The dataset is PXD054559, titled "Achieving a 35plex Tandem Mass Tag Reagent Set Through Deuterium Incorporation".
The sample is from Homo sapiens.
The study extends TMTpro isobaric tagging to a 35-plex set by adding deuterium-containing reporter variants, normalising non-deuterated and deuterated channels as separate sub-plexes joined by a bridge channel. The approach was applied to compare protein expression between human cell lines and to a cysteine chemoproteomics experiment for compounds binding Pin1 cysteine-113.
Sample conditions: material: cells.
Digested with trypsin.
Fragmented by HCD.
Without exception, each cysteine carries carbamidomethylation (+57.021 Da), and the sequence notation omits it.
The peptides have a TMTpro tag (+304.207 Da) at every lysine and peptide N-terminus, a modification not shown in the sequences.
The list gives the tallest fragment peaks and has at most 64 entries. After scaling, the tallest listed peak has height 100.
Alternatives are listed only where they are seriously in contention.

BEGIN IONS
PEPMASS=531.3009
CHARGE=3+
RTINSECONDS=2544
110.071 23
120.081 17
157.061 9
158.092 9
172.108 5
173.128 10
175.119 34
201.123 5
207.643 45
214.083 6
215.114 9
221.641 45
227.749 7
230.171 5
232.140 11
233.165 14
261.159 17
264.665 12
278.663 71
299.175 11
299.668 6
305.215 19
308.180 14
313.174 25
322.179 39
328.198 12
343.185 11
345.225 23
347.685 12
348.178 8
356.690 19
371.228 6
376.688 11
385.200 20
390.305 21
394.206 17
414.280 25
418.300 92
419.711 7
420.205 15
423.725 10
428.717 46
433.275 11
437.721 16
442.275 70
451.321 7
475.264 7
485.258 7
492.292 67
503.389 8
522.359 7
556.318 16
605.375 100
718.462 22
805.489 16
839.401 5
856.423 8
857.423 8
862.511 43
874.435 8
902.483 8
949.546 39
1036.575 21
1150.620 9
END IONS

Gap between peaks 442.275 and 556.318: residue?
The step is 114.043; asparagine (N) has residue mass 114.043 and matches it.

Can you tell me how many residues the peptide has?
Number of residues: 12.

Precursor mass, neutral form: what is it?
Applying (m/z − 1.00728) × 3 yields 1590.881 Da.

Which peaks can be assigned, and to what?
y1 (175.119); y2 (232.140); y3 (345.225); y4 (492.292); y5 (605.375); y6 (718.462); y7 (805.489); y8 (862.511); y9 (949.546); y10 (1036.575); y11 (1150.620); b1 (442.275); b1++ (221.641); b2 (556.318); b2++ (278.663); b3++ (322.179); b5++ (394.206); b6 (874.435); b6++ (437.721); y1-NH3 (158.092); y2-NH3 (215.114); y3-NH3 (328.198); y4-NH3 (475.264); b3-H2O++ (313.174); b4-H2O++ (356.690); b5-H2O++ (385.200); b6-H2O (856.423); b6-NH3 (857.423); b6-H2O++ (428.717); b7-H2O++ (485.258); a1 (414.280); internal-SI-CO (173.128); internal-SI (201.123); internal-LF-CO (233.165); internal-LF (261.159); internal-GSIL (371.228); H immonium (110.071); F immonium (120.081); intact tag (305.215)

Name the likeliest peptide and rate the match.
HNSSGSILFLGR
P(correct): 0.99
Alternative assignments: n/a